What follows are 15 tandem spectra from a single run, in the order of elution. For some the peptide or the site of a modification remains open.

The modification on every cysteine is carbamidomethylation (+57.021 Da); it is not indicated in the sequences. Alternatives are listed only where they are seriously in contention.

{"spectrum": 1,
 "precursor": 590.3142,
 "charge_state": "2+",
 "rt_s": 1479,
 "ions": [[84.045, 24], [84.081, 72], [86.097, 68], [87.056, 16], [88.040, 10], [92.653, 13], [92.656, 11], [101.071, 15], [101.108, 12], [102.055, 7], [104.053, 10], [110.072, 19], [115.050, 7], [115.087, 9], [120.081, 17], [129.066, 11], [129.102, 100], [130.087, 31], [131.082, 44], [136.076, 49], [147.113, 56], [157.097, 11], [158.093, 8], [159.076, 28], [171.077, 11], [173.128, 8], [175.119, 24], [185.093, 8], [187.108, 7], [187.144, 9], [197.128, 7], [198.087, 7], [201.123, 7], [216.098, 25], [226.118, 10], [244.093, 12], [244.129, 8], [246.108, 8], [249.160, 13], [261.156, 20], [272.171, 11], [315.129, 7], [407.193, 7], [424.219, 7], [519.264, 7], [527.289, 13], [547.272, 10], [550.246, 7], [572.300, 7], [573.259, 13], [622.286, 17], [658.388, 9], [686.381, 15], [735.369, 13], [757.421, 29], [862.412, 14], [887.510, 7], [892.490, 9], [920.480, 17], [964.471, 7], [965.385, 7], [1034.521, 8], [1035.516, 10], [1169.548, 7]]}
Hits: no peptide assigned

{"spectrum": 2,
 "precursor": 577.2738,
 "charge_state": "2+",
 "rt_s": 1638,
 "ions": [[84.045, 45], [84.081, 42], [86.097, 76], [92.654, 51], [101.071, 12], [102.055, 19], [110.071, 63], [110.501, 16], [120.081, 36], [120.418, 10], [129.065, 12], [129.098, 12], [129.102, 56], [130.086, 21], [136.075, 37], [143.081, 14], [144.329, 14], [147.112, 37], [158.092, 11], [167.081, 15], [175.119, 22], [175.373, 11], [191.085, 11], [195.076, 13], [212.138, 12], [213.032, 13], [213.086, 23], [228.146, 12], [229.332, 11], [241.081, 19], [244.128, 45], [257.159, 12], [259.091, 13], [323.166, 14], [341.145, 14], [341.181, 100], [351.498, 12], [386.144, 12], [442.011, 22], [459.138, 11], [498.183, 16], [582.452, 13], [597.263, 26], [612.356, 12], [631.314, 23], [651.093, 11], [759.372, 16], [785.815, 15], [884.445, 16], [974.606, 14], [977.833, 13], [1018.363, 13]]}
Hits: unidentified

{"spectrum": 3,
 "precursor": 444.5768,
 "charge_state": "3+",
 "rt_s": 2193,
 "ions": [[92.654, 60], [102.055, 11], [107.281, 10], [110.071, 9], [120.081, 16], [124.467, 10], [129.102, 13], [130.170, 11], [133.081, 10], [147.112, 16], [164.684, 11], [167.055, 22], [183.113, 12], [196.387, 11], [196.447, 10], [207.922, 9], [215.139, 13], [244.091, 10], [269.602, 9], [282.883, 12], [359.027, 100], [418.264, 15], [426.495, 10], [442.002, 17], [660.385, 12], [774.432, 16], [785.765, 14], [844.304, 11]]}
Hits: {"TLSQQEEQLKK": "moderate, 80%"}
Ion assignments: 147.11 is y1+; 774.43 is y6+; 215.14 is b2+; 129.10 is y1-H2O+; 102.06 is E immonium

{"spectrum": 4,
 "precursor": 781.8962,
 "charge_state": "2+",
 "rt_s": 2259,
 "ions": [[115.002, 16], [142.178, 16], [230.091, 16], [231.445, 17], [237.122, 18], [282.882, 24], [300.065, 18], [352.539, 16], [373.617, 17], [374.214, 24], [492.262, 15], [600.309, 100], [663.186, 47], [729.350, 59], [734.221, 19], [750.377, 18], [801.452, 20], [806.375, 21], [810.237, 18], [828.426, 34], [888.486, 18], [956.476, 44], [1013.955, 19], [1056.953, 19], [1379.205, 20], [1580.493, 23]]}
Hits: not identified

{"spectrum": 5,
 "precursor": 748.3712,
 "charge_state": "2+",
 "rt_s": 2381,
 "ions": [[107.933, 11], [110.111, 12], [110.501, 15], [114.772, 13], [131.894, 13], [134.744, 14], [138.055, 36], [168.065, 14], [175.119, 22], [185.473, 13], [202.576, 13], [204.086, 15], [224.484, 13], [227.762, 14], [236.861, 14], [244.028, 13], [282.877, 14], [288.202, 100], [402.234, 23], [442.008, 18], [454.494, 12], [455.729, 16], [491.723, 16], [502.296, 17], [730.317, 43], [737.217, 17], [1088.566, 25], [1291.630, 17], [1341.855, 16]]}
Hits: unknown

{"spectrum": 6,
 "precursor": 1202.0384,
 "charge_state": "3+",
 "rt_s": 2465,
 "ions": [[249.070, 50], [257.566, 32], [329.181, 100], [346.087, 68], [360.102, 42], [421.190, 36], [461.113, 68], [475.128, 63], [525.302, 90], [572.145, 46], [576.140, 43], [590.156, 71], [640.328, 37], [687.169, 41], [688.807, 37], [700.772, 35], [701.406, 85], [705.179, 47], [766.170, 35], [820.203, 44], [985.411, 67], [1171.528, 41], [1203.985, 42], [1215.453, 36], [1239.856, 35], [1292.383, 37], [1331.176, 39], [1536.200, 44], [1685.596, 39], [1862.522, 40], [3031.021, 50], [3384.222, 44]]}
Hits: unidentified

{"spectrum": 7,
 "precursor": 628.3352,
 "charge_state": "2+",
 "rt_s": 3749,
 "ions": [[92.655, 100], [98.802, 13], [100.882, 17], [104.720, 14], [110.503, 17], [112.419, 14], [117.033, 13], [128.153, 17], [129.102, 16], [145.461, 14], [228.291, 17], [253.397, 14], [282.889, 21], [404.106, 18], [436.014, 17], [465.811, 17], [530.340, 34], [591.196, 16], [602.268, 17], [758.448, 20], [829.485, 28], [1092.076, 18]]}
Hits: {"(pyro)-QSVEADIGGLRK": "high, 90%"}
Mass error: -0.8 ppm
Backbone bonds with an ion: 3 of 11
Species: Sparus aurata
Ion assignments: 530.34 is y5+; 758.45 is y7+; 829.49 is y8+; 129.10 is y1-H2O+

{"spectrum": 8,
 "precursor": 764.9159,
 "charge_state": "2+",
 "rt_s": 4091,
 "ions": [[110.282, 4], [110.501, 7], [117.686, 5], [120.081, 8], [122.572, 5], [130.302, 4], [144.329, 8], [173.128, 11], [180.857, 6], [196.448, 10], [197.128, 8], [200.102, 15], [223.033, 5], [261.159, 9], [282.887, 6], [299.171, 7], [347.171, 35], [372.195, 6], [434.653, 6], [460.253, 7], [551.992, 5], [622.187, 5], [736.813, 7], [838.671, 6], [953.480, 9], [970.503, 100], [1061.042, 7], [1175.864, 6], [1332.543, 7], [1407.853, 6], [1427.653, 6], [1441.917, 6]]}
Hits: {"AQFLVPVTAQGQNR": "high, 90%"}
Mass error: +1.0 ppm
Backbone bonds with an ion: 4 of 13
Species: Sparus aurata
Ion assignments: 970.50 is y9+; 200.10 is b2+; 347.17 is b3+; 460.25 is b4+; 953.48 is y9-NH3+; 197.13 is int VP; 261.16 is int FL; 120.08 is F immonium

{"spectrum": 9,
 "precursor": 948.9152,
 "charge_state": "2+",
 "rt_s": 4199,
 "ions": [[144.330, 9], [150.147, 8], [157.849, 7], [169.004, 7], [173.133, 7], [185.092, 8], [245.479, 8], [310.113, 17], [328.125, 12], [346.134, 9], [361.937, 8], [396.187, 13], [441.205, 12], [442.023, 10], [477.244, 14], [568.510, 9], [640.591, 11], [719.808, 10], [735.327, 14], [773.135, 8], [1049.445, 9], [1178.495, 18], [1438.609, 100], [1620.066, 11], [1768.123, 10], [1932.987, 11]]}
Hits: {"GNSSLPYEDAQEESGWK": "high, 90%"}
Mass error: -0.8 ppm
Backbone bonds with an ion: 6 of 16
Species: Sparus aurata
Ion assignments: 477.24 is y4+; 735.33 is y6+; 1049.45 is y9+; 1178.50 is y10+; 1438.61 is y12+; 719.81 is y12++; 346.13 is b4+; 328.13 is b4-H2O+; 441.21 is b5-H2O+

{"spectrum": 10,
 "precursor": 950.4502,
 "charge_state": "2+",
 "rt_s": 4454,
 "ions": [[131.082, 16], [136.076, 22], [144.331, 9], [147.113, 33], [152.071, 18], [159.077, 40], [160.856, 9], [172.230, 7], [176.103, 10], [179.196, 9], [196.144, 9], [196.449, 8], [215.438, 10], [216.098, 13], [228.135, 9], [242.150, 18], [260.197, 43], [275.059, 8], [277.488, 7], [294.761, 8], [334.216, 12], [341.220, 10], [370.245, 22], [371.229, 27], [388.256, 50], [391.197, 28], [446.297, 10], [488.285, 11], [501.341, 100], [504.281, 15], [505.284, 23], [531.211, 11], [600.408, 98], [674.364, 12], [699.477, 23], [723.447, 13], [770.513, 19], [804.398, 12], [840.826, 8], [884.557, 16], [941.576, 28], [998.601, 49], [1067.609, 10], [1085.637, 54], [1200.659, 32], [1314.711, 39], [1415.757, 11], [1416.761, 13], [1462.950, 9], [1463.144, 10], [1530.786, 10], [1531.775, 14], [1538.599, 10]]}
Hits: no confident match

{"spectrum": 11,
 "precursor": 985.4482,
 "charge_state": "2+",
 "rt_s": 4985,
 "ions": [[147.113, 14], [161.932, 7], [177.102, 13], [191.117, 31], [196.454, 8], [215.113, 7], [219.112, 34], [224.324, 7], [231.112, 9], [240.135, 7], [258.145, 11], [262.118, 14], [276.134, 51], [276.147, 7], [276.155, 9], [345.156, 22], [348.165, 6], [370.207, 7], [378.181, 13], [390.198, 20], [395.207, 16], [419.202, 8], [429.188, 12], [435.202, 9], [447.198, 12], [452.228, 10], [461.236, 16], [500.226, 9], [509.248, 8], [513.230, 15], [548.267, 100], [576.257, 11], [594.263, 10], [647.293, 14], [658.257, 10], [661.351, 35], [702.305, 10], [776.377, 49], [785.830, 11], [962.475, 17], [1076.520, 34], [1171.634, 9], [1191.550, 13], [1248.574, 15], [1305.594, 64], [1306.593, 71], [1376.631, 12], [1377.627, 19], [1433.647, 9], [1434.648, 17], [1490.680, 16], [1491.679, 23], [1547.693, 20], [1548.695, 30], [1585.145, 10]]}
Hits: no peptide assigned

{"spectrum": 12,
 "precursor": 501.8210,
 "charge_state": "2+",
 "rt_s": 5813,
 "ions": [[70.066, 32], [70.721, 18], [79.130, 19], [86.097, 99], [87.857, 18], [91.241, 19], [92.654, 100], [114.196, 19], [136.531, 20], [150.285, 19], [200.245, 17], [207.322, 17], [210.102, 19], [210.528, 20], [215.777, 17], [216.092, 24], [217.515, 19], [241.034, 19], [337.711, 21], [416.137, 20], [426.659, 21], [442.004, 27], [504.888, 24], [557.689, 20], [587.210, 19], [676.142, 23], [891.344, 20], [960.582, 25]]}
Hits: none found

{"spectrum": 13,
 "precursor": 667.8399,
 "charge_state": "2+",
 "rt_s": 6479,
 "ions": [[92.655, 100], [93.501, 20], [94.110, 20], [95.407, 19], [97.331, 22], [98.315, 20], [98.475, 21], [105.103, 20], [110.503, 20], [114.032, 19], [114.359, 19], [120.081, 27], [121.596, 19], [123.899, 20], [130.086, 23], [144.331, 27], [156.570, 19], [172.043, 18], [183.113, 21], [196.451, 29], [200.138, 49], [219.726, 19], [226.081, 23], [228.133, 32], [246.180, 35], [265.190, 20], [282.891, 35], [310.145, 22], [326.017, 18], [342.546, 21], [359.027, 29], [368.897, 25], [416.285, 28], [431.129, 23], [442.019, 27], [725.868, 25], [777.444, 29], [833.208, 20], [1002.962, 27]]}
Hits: {"ENQWFDVGIVK": "high, 90%"}
Mass error: -1.1 ppm
Backbone bonds with an ion: 3 of 10
Species: Sparus aurata
Ion assignments: 246.18 is y2+; 416.29 is y4+; 777.44 is y7+; 130.09 is y1-NH3+; 226.08 is b2-H2O+; 120.08 is F immonium

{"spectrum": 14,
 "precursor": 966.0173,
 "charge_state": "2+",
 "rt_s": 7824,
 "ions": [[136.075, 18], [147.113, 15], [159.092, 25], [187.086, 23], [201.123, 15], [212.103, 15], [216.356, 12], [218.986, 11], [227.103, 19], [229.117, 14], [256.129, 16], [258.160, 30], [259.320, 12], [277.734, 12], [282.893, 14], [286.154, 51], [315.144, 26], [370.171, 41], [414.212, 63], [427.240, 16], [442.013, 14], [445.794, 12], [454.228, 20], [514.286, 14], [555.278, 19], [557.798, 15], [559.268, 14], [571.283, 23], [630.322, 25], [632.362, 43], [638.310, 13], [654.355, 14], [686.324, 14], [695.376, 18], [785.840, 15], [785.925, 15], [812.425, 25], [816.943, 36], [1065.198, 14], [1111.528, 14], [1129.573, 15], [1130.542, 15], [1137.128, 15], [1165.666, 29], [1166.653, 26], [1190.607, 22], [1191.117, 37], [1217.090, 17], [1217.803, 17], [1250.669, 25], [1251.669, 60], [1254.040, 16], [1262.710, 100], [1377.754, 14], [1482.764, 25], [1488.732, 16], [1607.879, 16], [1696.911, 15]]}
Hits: {"DLAPGTNPPFLLYNGTLK": "high, 90%"}
Mass error: +0.0 ppm
Backbone bonds with an ion: 7 of 17
Species: Sparus aurata
Ion assignments: 147.11 is y1+; 695.38 is y6+; 1165.67 is y10+; 1262.71 is y11+; 229.12 is b2+; 454.23 is b5+; 555.28 is b6+; 201.12 is a2+; 136.08 is Y immonium

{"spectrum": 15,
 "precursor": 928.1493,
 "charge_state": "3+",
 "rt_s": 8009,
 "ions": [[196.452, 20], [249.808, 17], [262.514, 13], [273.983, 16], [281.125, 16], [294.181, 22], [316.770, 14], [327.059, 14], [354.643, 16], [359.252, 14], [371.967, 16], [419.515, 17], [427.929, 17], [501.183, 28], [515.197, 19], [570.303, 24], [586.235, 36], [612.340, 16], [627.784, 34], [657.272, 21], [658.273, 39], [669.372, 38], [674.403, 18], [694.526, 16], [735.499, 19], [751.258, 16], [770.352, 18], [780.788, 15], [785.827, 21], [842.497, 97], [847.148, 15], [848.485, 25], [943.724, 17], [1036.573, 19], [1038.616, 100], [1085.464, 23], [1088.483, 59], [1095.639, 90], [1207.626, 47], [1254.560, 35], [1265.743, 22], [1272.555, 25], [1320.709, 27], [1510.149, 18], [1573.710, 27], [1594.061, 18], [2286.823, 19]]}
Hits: unknown

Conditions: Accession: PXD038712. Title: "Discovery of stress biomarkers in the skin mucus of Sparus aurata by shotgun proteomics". Sample organism: Sparus aurata. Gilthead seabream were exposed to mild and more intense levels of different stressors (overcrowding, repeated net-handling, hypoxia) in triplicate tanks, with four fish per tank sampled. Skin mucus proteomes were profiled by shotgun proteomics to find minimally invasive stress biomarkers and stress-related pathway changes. Recorded for this sample: material: skin mucus; treatment: hypoxia. Digestion protease: trypsin. Source instrument: Q Exactive.